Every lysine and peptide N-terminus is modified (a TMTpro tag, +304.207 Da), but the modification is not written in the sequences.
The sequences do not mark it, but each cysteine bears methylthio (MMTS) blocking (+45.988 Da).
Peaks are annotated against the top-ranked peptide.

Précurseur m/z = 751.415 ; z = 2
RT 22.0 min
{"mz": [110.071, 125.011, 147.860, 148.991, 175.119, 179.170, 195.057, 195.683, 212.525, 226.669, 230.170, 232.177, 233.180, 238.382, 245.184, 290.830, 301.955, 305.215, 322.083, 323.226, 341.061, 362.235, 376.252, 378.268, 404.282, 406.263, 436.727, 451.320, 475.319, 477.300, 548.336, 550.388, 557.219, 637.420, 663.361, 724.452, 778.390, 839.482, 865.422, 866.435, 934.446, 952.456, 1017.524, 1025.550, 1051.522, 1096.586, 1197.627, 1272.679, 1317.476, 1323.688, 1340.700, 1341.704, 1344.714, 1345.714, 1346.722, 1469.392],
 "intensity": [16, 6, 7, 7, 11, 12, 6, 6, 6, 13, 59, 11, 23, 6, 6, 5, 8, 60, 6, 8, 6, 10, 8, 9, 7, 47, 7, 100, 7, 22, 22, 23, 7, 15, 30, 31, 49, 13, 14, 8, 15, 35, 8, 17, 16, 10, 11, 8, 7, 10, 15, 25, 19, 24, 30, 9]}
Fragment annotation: y1 = 451.320, y2 = 550.388, y3 = 637.420, y4 = 724.452, y5 = 839.482, y7 = 1025.550, y8 = 1096.586, b1 = 406.263, b2 = 477.300, b3 = 548.336, b4 = 663.361, b5 = 778.390, b6 = 865.422, b7 = 952.456, b8 = 1051.522, b7-H2O = 934.446, a1 = 378.268, cleaved tag = 305.215
Peptide call: TAADDSSVK (99%)
Mods: only the fixed ones; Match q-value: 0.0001; Organism: Homo sapiens; Measured neutral mass: 1500.815 Da; Cleavage: one end was not made by the enzyme; Order not fixed by the main ion series: none

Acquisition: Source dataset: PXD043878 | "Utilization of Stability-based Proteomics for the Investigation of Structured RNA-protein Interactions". The sample was taken from Homo sapiens. Proteolysis was carried out with trypsin. Note that the data were acquired on Orbitrap Exploris 480 with HCD fragmentation.